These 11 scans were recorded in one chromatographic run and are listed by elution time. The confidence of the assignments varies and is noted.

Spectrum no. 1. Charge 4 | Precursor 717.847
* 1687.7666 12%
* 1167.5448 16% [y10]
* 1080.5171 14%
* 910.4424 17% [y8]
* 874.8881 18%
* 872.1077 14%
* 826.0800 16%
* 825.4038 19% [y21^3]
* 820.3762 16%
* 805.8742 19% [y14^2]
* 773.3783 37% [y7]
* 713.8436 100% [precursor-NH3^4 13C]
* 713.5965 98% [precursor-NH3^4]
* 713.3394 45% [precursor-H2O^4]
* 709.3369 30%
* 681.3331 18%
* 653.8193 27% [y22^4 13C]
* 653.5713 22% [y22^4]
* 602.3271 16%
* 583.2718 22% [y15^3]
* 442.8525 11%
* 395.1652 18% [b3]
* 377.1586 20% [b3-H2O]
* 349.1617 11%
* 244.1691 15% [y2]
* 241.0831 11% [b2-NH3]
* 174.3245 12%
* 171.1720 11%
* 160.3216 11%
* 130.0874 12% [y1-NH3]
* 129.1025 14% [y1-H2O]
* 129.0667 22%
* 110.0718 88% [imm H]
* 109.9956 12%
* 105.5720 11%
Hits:
- EQHLNKELEHENTVQEHEQNTGPK, high
Share of listed intensity explained: 70%
Protein's organism: Saccharomyces cerevisiae

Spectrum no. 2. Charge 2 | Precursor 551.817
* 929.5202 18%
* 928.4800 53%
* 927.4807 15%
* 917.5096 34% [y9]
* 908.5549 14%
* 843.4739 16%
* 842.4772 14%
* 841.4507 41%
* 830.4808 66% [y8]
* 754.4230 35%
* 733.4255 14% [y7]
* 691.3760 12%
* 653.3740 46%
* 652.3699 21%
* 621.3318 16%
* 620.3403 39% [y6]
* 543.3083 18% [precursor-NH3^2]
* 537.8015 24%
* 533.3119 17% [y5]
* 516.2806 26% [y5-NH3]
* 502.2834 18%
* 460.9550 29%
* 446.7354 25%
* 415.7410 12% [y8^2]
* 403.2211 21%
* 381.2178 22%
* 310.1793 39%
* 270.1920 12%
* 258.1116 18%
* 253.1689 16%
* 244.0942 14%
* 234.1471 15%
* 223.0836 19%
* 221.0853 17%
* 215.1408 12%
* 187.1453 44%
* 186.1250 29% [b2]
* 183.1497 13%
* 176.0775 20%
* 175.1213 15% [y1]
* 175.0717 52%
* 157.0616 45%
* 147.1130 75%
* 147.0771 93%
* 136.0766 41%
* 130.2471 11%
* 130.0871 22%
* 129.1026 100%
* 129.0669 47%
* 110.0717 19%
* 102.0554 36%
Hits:
- GKSPISGISTR, very high
Share of listed intensity explained: 18%
Protein's organism: Saccharomyces cerevisiae

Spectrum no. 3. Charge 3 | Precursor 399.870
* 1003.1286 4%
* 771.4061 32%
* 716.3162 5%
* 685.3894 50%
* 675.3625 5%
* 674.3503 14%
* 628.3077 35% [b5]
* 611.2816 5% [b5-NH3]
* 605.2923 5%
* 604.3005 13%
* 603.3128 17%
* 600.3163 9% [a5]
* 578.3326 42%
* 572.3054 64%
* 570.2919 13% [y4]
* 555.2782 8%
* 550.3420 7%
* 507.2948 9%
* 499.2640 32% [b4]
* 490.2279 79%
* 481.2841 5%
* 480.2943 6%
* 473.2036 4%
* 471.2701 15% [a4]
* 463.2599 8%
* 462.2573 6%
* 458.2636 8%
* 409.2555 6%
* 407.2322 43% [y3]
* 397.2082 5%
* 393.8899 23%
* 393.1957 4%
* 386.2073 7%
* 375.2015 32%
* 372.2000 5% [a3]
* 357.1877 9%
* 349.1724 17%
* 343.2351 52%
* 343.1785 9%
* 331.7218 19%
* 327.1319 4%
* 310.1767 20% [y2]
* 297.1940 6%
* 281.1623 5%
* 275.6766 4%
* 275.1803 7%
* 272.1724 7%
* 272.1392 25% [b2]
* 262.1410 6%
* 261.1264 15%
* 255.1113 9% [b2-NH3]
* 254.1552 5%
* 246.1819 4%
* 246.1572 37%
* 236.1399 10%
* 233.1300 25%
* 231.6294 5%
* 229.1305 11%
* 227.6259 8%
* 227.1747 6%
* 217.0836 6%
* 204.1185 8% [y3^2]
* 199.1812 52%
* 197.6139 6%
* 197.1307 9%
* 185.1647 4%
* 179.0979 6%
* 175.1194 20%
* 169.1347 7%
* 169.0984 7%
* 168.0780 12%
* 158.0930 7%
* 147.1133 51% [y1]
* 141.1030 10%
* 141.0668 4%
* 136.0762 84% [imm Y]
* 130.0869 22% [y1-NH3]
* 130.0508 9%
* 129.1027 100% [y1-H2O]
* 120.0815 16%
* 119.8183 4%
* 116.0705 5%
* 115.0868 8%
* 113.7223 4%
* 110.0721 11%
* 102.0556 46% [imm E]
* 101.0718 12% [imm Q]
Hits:
- DRQVEYPYK, very high
Share of listed intensity explained: 36%
Protein's organism: Saccharomyces cerevisiae
Likely also present: QGIKPALDEAR, 3+, precursor 399.89. Ions: y1 = 175.1194, y2 = 246.1572, y3 = 375.2015, y4 = 490.2279, y5 = 603.3128, y6 = 674.3503, y7 = 771.4061

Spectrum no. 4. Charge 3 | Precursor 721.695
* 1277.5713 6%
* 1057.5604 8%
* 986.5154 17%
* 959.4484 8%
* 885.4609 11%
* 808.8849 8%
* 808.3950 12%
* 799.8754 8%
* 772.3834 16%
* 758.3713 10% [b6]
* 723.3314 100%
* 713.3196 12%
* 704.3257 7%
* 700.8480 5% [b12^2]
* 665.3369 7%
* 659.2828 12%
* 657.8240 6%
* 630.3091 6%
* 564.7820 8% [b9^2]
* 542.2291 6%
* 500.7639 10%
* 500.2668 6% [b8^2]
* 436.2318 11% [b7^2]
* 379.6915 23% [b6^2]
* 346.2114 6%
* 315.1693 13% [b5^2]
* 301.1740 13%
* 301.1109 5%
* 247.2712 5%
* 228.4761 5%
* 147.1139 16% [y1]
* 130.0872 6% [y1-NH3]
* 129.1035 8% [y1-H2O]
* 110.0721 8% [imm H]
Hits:
- HRTPHEIQEANSVDMSALK, high
Share of listed intensity explained: 28%
Protein's organism: Saccharomyces cerevisiae

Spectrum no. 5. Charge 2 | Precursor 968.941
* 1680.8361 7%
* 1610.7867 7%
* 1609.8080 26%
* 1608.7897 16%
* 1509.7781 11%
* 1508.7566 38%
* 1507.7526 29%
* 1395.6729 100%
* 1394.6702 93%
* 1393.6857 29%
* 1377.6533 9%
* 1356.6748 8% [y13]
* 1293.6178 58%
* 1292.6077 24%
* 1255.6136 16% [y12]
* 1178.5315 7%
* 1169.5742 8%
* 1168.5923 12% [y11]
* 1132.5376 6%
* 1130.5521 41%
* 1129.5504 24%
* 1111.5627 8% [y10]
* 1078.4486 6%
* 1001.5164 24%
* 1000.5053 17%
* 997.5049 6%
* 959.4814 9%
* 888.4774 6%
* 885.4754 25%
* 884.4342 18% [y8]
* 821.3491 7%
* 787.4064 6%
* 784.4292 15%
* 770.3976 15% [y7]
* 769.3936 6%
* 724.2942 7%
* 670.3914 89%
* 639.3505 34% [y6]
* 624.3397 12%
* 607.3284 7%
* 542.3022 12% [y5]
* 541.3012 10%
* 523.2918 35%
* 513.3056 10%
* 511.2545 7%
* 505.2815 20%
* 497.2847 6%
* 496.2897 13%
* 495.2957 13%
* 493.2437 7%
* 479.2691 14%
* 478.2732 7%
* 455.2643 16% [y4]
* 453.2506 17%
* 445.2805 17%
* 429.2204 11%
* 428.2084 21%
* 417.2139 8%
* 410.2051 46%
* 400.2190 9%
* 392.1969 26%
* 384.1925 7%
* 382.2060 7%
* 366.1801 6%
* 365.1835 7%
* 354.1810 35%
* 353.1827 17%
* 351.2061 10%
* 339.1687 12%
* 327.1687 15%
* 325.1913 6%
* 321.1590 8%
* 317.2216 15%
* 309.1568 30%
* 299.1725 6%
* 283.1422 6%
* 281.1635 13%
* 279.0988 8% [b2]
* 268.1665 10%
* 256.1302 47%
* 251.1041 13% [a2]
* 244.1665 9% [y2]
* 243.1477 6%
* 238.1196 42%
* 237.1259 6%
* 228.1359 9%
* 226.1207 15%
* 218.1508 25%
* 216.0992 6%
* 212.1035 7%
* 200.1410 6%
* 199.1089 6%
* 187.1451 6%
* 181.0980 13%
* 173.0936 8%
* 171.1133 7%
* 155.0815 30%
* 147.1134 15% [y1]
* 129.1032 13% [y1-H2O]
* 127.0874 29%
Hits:
- DYSTNTSGNINMPSPNPK, high
Share of listed intensity explained: 11%
Protein's organism: Saccharomyces cerevisiae
Likely also present: GPTATITYEDTNPQQVAK, 2+, precursor 967.48. Ions: b2 = 155.0815, y2 = 218.1508, b3 = 256.1302, y3 = 317.2216, b4 = 327.1687, y4 = 445.2805, b6 = 541.3012, y6 = 670.3914, y9 = 1000.5053, y10 = 1129.5504

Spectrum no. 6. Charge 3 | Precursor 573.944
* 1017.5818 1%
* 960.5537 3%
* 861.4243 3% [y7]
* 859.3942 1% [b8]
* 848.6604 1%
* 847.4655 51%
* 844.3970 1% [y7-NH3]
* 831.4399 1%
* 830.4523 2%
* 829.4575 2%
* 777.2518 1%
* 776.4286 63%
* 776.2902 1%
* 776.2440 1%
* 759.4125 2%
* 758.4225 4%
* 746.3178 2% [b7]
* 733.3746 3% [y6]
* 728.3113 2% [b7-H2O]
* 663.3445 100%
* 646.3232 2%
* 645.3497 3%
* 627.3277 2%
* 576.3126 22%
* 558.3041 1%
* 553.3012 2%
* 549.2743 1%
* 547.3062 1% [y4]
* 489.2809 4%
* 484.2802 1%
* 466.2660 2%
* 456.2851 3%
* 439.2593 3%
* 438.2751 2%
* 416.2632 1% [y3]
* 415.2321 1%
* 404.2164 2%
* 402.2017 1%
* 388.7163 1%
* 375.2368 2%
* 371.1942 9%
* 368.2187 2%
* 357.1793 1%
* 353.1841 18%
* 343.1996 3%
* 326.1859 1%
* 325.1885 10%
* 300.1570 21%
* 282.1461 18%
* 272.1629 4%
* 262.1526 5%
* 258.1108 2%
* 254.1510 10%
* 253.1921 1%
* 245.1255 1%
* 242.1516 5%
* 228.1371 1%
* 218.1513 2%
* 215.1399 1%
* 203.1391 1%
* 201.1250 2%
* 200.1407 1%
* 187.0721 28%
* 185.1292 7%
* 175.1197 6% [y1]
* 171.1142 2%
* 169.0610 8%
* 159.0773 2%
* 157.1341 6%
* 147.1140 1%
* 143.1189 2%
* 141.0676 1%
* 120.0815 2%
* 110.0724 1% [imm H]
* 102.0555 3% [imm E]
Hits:
- HYGTGETIQADMLQR, high
Share of listed intensity explained: 5%
Protein's organism: Saccharomyces cerevisiae

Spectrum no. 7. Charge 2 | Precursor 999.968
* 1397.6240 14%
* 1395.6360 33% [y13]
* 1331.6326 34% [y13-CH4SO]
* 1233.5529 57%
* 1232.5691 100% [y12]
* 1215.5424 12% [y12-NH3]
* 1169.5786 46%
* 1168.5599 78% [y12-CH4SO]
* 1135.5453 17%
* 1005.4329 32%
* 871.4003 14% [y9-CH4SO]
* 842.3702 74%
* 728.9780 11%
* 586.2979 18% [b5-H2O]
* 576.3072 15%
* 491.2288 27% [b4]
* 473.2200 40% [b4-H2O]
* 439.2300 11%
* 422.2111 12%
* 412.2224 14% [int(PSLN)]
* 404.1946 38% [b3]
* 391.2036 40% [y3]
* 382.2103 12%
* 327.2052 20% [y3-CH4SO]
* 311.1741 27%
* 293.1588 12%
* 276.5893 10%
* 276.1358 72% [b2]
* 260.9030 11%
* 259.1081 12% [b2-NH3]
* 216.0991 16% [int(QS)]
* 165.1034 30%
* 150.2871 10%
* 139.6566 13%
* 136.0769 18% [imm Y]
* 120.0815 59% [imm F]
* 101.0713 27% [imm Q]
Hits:
- FQQSIYPSLNNSGGDPM[+15.9949]K, high
Share of listed intensity explained: 62%
Protein's organism: Saccharomyces cerevisiae

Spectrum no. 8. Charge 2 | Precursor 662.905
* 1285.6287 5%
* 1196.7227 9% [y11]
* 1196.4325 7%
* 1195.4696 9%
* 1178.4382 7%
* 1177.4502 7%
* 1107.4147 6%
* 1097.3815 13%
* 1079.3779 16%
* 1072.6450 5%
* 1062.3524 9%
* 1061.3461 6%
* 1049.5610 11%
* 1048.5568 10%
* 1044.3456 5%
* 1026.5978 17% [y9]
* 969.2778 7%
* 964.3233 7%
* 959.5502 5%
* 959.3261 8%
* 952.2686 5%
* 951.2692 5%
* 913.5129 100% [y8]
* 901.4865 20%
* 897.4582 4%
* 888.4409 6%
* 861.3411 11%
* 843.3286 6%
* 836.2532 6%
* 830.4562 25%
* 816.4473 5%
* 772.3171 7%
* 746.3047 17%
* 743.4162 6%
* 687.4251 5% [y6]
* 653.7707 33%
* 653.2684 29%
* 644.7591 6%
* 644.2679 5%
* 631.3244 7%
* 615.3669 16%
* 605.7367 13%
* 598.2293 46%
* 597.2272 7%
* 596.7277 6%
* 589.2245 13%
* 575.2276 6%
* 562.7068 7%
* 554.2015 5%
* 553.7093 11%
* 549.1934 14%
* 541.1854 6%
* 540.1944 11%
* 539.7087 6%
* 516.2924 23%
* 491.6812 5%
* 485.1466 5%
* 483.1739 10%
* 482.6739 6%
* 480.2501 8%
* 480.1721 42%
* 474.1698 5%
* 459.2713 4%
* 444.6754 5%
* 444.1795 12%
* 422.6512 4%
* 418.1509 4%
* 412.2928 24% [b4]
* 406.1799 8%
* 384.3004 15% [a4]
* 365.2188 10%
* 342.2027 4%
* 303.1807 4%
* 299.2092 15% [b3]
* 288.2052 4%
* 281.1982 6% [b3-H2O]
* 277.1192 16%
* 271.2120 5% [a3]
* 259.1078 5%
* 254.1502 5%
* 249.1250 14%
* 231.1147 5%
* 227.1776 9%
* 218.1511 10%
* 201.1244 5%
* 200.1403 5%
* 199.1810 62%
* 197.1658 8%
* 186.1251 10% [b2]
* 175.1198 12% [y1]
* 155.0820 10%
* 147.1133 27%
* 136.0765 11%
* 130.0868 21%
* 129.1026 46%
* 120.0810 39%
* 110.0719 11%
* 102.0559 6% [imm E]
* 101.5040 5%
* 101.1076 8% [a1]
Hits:
- KGILPEATIINR, very high
Share of listed intensity explained: 19%
Protein's organism: Saccharomyces cerevisiae

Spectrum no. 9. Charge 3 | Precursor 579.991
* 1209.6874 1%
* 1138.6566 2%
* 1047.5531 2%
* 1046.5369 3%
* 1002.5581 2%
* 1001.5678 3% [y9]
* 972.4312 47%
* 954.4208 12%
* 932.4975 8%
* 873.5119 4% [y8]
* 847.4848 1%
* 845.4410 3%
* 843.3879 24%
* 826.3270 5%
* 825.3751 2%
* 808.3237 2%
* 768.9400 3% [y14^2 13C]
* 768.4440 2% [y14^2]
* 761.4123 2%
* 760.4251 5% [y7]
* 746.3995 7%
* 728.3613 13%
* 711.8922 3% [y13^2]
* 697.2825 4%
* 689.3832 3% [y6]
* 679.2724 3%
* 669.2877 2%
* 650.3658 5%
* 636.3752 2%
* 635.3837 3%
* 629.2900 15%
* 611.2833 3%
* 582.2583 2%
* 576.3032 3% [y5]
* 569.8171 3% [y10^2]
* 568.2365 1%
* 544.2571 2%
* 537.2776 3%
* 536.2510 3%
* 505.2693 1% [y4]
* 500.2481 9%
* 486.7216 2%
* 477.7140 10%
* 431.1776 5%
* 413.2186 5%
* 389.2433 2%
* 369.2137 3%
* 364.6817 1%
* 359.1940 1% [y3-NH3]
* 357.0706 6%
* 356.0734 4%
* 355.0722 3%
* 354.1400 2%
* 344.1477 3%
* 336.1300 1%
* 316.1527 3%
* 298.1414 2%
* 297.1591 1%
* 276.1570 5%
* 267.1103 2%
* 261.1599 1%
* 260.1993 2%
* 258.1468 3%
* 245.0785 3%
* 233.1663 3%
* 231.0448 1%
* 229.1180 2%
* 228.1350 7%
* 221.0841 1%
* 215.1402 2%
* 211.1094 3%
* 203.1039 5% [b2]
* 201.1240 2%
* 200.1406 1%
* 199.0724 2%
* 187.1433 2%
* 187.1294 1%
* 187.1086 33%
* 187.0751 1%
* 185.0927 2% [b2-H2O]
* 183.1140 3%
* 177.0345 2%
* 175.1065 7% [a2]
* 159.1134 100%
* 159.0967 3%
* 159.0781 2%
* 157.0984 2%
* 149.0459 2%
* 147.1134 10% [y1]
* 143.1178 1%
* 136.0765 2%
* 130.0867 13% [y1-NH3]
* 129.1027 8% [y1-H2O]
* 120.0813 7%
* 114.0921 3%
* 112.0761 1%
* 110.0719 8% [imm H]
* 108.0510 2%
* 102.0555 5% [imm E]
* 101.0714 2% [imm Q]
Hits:
- TTLNVAHQIALAEQTK, high
Share of listed intensity explained: 17%
Protein's organism: Saccharomyces cerevisiae

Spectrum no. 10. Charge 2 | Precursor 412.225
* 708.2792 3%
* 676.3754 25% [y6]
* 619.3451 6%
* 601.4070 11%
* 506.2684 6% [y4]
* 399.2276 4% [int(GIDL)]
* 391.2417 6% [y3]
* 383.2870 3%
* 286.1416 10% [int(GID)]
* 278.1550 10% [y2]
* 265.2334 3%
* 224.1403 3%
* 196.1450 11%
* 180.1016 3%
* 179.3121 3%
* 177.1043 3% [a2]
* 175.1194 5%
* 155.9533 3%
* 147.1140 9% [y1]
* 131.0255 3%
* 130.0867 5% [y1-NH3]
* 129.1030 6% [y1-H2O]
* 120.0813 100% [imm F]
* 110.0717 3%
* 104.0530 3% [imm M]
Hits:
- FGIDLMK, very high
Share of listed intensity explained: 76%
Protein's organism: Saccharomyces cerevisiae

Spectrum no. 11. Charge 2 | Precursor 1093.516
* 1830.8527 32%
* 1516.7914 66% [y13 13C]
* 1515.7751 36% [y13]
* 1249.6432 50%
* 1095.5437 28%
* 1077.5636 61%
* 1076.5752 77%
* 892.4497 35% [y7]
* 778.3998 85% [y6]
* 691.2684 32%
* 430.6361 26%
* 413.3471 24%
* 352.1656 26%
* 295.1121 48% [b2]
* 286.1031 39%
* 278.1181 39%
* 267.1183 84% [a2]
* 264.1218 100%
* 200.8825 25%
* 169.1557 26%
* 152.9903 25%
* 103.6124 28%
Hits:
- MYNFDPAVENINPEYLEK, low

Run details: Derived from Saccharomyces cerevisiae. Experimental condition: material: mitochondria; genotype: wild type; method: Orbitrap Exploris 480, DDA positive mode. Digestion protease: trypsin. Fragmentation by HCD.